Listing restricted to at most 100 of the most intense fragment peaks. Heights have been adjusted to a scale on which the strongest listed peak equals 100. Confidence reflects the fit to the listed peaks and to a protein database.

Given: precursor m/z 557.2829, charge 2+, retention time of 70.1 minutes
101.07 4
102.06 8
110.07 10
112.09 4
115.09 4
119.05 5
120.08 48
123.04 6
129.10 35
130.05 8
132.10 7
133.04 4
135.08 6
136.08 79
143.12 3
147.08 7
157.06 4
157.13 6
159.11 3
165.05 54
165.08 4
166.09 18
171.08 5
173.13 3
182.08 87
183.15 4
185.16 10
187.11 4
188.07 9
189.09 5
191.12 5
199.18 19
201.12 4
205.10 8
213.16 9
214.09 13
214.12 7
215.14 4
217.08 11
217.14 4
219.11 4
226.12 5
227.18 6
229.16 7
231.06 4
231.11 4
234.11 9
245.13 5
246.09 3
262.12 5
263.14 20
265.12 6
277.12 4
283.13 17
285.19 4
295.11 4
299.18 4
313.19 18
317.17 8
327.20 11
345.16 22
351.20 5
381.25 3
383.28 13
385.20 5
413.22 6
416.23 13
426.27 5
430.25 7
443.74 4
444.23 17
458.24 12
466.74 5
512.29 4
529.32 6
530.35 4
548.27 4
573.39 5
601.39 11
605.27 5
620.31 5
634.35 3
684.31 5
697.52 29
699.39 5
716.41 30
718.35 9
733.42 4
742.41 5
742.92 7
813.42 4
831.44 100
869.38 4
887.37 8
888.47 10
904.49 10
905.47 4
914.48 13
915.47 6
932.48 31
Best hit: LLRFADDTY [0.99]
Modifications: none
Precursor error: +0.9 ppm
Backbone bonds with an ion: 7 of 8
Residues whose order the peaks leave open: none
Labelled peaks: y1 = 182.08 | y2 = 283.13 | b2 = 227.18 | b3 = 383.28 | b4 = 530.35 | b5 = 601.39 | b6 = 716.41 | b7 = 831.44 | b8 = 932.48 | b8(2+) = 466.74 | y2-H2O = 265.12 | y7-H2O = 869.38 | b7-H2O = 813.42 | b8-H2O = 914.48 | a2 = 199.18 | a5 = 573.39 | a8 = 904.49 | p-H2O(2+) = 548.27 | int DT-CO = 189.09 | int FA-CO = 191.12 | int DT = 217.08 | int FA = 219.11 | int DD = 231.06 | imm(R-NH3) = 112.09 | imm(F) = 120.08 | imm(Y) = 136.08

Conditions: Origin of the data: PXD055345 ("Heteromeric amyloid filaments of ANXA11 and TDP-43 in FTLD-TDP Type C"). The sample was prepared from Homo sapiens. Digestion of the proteins employed chymotrypsin. Peptides were fragmented with HCD and the spectra were recorded on Q Exactive Plus.